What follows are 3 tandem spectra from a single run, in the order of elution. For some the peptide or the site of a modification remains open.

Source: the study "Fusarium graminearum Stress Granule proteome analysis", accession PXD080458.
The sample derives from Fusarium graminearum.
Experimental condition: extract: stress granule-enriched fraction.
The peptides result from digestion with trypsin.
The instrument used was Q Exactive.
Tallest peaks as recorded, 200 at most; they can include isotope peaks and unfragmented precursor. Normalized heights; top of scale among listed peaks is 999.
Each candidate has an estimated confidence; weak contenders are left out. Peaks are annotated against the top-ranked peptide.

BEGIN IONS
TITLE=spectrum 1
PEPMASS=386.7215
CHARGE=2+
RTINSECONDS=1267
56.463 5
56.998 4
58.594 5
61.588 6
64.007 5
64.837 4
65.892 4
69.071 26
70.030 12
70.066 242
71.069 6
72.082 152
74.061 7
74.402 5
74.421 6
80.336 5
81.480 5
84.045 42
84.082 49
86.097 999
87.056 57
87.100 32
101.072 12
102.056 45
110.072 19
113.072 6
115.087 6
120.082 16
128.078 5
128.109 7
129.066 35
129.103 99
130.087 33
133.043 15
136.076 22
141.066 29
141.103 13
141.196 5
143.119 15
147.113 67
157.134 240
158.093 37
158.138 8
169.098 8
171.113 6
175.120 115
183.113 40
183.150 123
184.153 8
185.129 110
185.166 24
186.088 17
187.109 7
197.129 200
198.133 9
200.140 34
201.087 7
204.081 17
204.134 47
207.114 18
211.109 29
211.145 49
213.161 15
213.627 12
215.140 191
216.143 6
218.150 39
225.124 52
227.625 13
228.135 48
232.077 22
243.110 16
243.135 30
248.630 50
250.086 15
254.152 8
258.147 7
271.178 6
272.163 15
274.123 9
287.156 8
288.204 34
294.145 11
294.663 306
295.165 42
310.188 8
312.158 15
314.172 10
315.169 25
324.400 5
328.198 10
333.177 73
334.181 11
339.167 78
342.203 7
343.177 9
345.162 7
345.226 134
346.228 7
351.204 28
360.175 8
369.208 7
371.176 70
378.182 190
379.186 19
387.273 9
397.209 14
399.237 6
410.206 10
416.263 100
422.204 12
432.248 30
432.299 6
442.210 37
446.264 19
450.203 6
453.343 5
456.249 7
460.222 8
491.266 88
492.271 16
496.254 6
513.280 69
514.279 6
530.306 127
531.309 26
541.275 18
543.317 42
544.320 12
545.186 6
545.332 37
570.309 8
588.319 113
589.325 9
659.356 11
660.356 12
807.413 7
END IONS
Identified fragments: Imm-L/I 86.097, y5++ 294.663, Imm-P 70.066, a2 157.134, y3 378.182, internal-PI-CO 183.150, y5 588.319, b2 185.129, y1-H2O 129.103, y4 491.266, internal-PIC(cam) 371.176, y1 147.113, internal-PI 211.145, Imm-K-NH3 84.082, y5++ isotope 295.165, y2 218.150, internal-APIC(cam) 442.210, y2-H2O 200.140, y1-NH3 130.087, Imm-L/I isotope 87.100, internal-C(cam)A 232.077, y3 isotope 379.186, internal-C(cam)A-CO 204.081, y4 isotope 492.271, Imm-C(cam) 133.043, internal-AP-CO 141.103, y6 659.356, y5 isotope 589.325, internal-IC(cam) 274.123, internal-PI-CO isotope 184.153, a2 isotope 158.138, internal-AP 169.098, internal-IC(cam)A 345.162, Imm-P isotope 71.069
Call: IAPIC(cam)AK
Probability correct: 95%
Alternative assignments: none close

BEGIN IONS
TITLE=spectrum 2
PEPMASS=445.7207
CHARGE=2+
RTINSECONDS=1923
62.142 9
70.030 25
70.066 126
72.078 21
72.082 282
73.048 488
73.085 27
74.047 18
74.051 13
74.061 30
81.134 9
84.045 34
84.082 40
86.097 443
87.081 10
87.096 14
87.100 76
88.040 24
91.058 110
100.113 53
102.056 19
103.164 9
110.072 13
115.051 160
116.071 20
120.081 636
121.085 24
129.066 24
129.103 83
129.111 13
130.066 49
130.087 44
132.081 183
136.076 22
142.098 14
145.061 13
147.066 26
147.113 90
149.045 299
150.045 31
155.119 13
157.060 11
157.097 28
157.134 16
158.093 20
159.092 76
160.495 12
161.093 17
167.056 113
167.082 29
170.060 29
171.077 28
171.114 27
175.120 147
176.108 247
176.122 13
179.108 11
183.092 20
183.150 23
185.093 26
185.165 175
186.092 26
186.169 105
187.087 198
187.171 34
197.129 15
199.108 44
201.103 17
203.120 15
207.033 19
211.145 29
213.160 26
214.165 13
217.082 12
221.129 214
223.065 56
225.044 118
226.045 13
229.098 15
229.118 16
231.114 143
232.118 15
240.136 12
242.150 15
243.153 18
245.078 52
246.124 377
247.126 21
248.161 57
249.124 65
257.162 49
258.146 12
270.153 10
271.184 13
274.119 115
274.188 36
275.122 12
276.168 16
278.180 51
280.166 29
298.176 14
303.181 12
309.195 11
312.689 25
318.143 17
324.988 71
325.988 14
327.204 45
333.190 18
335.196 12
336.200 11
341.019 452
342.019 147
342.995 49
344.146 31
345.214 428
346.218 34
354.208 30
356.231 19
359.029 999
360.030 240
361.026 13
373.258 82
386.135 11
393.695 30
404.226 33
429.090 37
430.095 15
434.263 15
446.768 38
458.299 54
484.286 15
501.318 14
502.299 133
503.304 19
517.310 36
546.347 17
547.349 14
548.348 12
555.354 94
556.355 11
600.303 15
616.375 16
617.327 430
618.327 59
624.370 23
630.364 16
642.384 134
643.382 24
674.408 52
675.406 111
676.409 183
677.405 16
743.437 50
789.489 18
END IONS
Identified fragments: y5 617.327, a2 246.124, Imm-V 72.082, y1 175.120, y4 502.299, b2 274.119, y3 373.258, Imm-W 159.092, y5 isotope 618.327, y2-NH3 257.162, y2 274.188, Imm-E-H2O 84.045, y6-NH3++ 393.695, Imm-V isotope 73.085, Imm-D 88.040, a2 isotope 247.126, y1-NH3 158.093, y3-NH3 356.231, y4 isotope 503.304, Imm-E 102.056, y4-H2O 484.286, y5-NH3 600.303, y1 isotope 176.122, b2 isotope 275.122
Call: SWDEVVR
Probability correct: 85%
Alternative assignments: none close
Looks chimeric with: FTSPLPTK, charge 2, m/z 445.75; its peaks: y1 147.113, y2 248.161, b2 249.124, y3 345.214, y4 458.299, y5 555.354, y6 642.384, y7 743.437

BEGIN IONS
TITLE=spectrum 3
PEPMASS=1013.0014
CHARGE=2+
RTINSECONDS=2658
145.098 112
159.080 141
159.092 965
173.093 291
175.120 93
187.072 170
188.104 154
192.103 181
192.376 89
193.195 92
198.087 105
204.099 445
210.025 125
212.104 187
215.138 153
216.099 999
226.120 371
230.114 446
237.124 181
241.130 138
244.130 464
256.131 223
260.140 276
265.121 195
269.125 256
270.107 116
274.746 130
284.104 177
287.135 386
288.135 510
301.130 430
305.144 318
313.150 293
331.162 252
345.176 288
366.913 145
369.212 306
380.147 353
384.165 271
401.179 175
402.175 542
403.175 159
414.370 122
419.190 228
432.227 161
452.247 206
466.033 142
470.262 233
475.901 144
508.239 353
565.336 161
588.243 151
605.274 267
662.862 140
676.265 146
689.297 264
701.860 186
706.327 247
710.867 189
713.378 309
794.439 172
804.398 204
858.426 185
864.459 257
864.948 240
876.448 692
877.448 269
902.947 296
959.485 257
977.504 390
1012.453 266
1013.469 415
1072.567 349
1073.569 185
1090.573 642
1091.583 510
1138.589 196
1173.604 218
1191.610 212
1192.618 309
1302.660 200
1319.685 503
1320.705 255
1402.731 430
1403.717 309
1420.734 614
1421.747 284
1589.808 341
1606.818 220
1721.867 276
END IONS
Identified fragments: no assignments
Call: no reliable match